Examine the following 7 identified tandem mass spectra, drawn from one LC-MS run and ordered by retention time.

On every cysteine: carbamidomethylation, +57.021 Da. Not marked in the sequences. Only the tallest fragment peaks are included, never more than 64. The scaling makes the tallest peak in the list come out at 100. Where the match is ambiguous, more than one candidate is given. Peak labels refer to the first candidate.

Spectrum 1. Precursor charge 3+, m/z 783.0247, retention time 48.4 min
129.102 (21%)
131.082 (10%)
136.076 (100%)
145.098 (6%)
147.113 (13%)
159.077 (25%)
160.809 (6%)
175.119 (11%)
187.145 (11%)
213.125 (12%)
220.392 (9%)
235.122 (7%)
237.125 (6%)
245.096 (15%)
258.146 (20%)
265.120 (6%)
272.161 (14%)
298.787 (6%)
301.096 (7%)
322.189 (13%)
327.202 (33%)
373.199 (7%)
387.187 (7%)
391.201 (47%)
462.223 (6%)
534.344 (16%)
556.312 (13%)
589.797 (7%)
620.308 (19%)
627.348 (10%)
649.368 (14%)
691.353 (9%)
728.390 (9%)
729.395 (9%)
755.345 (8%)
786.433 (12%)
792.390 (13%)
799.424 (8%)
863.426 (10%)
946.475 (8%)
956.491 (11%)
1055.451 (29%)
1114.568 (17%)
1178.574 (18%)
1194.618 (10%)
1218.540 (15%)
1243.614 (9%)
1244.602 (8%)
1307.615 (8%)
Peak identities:
| m/z | ion |
|---|---|
| 147.113 | y1 +K |
| 391.201 | y3 +PM(ox) |
| 620.308 | y6 +GTA |
| 691.353 | y7 +A |
| 792.390 | y8 +T |
| 863.426 | y9 +A |
| 1055.451 | b10 |
| 1218.540 | b11 +Y |
| 129.102 | y1-H2O |
| 327.202 | y3-CH4SO |
| 556.312 | y6-CH4SO |
| 627.348 | y7-CH4SO |
| 728.390 | y8-CH4SO |
| 946.475 | y10-H2O |
| 136.076 | imm. Y |
| 729.395 | y8-CH4SO iso1 |
Candidate sequences:
1) YGENPHQSAAYYTATAGTAPM(ox)K picked at isotope +2 (fairly high, 90%)
Monoisotopic mass: 2344.0430 Da
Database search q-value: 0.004
Measured neutral mass: 2346.052 Da (M+2 peak)
Order not shown by the fragments: Y1-A10, Y12-T13, G17-A19, P20-M21

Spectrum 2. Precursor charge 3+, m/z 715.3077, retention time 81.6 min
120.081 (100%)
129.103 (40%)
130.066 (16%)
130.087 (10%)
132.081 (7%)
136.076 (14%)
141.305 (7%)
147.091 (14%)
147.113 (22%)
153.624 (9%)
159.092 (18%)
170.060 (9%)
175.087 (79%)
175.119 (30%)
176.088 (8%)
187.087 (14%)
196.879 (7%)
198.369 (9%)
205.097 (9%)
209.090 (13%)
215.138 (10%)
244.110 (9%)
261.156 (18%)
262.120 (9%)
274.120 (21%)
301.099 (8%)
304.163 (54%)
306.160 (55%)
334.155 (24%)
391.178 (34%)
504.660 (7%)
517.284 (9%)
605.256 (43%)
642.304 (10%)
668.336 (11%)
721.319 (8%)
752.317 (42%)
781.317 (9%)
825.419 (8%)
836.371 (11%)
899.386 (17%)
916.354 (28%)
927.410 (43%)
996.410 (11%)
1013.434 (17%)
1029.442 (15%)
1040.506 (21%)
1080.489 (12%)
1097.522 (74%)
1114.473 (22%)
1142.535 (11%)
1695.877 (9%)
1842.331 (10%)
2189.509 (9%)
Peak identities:
| m/z | ion |
|---|---|
| 175.119 | y1 +R |
| 304.163 | y2 +E |
| 605.256 | y5 +GED |
| 752.317 | y6 +F |
| 899.386 | y7 +F |
| 1013.434 | y8 +N |
| 1114.473 | y9 +T |
| 916.354 | b9 |
| 1029.442 | b10 +I |
| 996.410 | y8-NH3 |
| 120.081 | imm. F |
Candidate sequences:
1) AM(ox)GHGTDTEITNFFGEDER picked at isotope +1 (fairly high, 90%)
Monoisotopic mass: 2141.8960 Da
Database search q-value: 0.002
Measured neutral mass: 2142.901 Da (M+1 peak)
Order not shown by the fragments: A1-E9, G15-D17

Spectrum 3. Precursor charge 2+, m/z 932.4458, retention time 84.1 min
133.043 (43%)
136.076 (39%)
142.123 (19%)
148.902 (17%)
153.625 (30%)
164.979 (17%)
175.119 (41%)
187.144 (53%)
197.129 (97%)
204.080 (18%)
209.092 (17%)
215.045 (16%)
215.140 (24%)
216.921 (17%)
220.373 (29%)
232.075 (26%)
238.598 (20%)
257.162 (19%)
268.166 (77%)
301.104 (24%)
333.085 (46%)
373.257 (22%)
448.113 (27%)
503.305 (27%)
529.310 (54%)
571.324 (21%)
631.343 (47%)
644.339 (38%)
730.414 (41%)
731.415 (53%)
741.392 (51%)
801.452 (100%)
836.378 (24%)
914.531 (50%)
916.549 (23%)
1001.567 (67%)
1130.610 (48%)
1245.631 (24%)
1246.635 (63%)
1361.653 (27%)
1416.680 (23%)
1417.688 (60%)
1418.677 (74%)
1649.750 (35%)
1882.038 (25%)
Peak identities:
| m/z | ion |
|---|---|
| 175.119 | y1 +R |
| 373.257 | y3 +VV |
| 631.343 | y5 +EE |
| 730.414 | y6 +V |
| 801.452 | y7 +A |
| 914.531 | y8 +L |
| 1001.567 | y9 +S |
| 1130.610 | y10 +E |
| 1245.631 | y11 +D |
| 1417.688 | y13 +GD |
| 215.140 | b2 +IT |
| 257.162 | y2-NH3 |
| 197.129 | b2-H2O |
| 268.166 | b3-H2O |
| 187.144 | a2 |
| 204.080 | AC-CO internal |
| 232.075 | AC internal |
| 333.085 | CGD internal |
| 448.113 | CGDD internal |
| 133.043 | imm. C(cam) |
| 731.415 | y6 iso1 |
| 1246.635 | y11 iso1 |
Candidate sequences:
1) ITACGDDESLAVEEVVR picked at isotope +1 (high, 99%)
Monoisotopic mass: 1861.8728 Da
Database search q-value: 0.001
Measured neutral mass: 1862.877 Da (M+1 peak)
Order not shown by the fragments: I1-T2, A3-C4, G5-D6

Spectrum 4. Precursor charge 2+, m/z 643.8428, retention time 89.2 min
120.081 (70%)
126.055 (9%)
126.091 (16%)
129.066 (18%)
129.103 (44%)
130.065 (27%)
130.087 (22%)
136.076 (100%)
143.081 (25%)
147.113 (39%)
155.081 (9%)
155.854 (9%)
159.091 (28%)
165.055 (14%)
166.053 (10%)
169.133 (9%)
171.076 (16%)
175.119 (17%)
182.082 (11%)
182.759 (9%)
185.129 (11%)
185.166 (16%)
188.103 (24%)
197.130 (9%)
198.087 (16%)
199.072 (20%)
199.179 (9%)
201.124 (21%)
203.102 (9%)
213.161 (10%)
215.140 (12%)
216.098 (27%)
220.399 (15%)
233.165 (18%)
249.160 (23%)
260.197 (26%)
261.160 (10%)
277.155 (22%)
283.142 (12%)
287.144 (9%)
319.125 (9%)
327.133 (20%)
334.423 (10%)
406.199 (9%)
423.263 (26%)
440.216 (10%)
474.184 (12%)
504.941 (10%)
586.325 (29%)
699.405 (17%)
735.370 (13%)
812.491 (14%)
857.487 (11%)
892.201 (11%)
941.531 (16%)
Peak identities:
| m/z | ion |
|---|---|
| 147.113 | y1 +K |
| 260.197 | y2 +L |
| 423.263 | y3 +Y |
| 586.325 | y4 +Y |
| 699.405 | y5 +I |
| 812.491 | y6 +I |
| 941.531 | y7 +E |
| 216.098 | b2 +NT |
| 474.184 | b4 +EE |
| 129.103 | y1-H2O |
| 130.087 | y1-NH3 |
| 198.087 | b2-H2O |
| 199.072 | b2-NH3 |
| 327.133 | b3-H2O |
| 188.103 | a2 |
| 440.216 | IYY internal |
| 136.076 | imm. Y |
Candidate sequences:
1) NTEEIIYYLK picked at isotope +1 (fairly high, 90%)
Monoisotopic mass: 1284.6602 Da
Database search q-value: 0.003
Measured neutral mass: 1285.671 Da (M+1 peak)
Order not shown by the fragments: N1-T2

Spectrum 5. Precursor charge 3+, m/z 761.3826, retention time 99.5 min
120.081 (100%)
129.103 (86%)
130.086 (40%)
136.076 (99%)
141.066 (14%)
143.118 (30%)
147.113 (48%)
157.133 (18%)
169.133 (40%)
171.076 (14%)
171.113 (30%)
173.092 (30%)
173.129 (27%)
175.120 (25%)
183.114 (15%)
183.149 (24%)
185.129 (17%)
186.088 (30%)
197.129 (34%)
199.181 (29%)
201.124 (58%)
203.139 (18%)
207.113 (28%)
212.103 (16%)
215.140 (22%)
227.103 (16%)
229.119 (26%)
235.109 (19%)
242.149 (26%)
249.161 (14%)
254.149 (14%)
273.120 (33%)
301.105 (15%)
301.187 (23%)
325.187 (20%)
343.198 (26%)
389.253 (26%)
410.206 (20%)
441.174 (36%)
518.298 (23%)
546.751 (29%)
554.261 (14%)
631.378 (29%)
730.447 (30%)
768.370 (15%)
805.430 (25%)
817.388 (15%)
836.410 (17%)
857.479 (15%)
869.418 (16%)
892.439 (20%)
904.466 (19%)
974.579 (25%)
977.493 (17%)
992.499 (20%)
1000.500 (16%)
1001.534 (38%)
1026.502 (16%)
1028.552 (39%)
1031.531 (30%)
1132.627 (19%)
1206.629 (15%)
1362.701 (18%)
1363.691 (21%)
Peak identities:
| m/z | ion |
|---|---|
| 147.113 | y1 +K |
| 389.253 | y4 +GGK |
| 518.298 | y5 +E |
| 631.378 | y6 +I |
| 730.447 | y7 +V |
| 974.579 | y9 +MI |
| 1362.701 | y13 |
| 129.103 | y1-H2O |
| 130.086 | y1-NH3 |
| 441.174 | b5-H2O |
| 554.261 | b6-H2O |
| 242.149 | GIA internal |
| 273.120 | SGQ internal |
| 136.076 | imm. Y |
Candidate sequences:
1) ESGQGIAYLDDGTMIVIEGGKK picked at isotope +1 (fairly high, 90%)
Monoisotopic mass: 2280.1308 Da
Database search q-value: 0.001
Measured neutral mass: 2281.126 Da (M+1 peak)
Order not shown by the fragments: E1-L9, D10-T13, M14-I15, G19-K21

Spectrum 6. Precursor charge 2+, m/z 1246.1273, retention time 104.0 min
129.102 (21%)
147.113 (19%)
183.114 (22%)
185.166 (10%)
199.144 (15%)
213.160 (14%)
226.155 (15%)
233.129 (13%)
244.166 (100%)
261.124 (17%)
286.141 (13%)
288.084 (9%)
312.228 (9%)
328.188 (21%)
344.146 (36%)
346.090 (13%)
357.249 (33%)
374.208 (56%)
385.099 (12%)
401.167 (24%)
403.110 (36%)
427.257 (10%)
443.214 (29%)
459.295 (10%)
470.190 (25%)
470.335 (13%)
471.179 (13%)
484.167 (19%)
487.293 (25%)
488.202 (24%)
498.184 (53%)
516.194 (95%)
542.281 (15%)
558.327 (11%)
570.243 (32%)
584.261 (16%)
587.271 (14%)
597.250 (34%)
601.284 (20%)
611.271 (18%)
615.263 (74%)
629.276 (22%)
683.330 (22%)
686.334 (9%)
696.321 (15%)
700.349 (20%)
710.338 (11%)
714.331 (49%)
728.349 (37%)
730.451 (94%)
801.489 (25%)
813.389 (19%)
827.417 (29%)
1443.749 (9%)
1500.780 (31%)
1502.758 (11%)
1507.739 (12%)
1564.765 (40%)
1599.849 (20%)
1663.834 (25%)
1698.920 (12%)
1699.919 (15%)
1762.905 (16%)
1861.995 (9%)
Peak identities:
| m/z | ion |
|---|---|
| 147.113 | y1 +K |
| 244.166 | y2 +P |
| 357.249 | y3 +L |
| 470.335 | y4 +L |
| 730.451 | y6 +PY |
| 801.489 | y7 +A |
| 1507.739 | y14 |
| 1564.765 | y15 +G |
| 1663.834 | y16 +V |
| 1762.905 | y17 +V |
| 1861.995 | y18 +V |
| 286.141 | b3 +IGD |
| 401.167 | b4 +D |
| 516.194 | b5 +D |
| 629.276 | b6 +I |
| 728.349 | b7 +V |
| 827.417 | b8 +V |
| 129.102 | y1-H2O |
| 226.155 | y2-H2O |
| 1443.749 | y14-CH4SO |
| 1500.780 | y15-CH4SO |
| 1599.849 | y16-CH4SO |
| 1698.920 | y17-CH4SO |
| 498.184 | b5-H2O |
| 611.271 | b6-H2O |
| 710.338 | b7-H2O |
| 488.202 | a5 |
| 601.284 | a6 |
| 700.349 | a7 |
| 185.166 | IV-CO internal |
| 199.144 | VV internal |
| 213.160 | IV internal |
| 233.129 | PY-CO internal |
| 261.124 | PY internal |
| 288.084 | GDD internal |
| 312.228 | IVV internal |
| 328.188 | DIV internal |
| 344.146 | DDI internal |
| 346.090 | DDD internal |
| 374.208 | PYL internal |
| 403.110 | GDDD internal |
| 427.257 | DIVV internal |
| 443.214 | DDIV internal |
| 487.293 | PYLL internal |
| 1699.919 | y17-CH4SO iso1 |
Candidate sequences:
1) IGDDDIVVVGGTENM(ox)SAAPYLLPK picked at isotope +1 (high, 99%)
Monoisotopic mass: 2489.2360 Da
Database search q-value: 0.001
Measured neutral mass: 2490.240 Da (M+1 peak)
Order not shown by the fragments: I1-D3, G11-A17, P19-Y20

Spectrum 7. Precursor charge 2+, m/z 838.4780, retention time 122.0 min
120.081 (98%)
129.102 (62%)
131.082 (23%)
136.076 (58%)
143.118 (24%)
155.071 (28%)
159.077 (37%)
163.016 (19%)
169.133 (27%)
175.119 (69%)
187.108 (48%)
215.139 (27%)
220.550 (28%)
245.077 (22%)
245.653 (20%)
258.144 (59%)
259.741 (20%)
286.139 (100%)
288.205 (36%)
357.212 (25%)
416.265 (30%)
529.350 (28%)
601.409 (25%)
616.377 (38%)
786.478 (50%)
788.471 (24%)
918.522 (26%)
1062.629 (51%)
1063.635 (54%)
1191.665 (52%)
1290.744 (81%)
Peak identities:
| m/z | ion |
|---|---|
| 175.119 | y1 +R |
| 288.205 | y2 +L |
| 601.409 | y5 +VTI |
| 786.478 | y7 +NA |
| 1062.629 | y9 +YL |
| 1191.665 | y10 +E |
| 1290.744 | y11 +V |
| 286.139 | b3 +DGI |
| 258.144 | a3 |
| 215.139 | TI internal |
| 136.076 | imm. Y |
| 1063.635 | y9 iso1 |
Candidate sequences:
1) DGIVVEYLNAVTILR picked at isotope +1 (high, 99%)
Monoisotopic mass: 1673.9352 Da
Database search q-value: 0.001
Measured neutral mass: 1674.941 Da (M+1 peak)
Order not shown by the fragments: D1-I3, Y7-L8, N9-A10, V11-I13

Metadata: The peptides come from proteins digested with trypsin. The mass spectrometer used was Q Exactive, with HCD as the fragmentation method.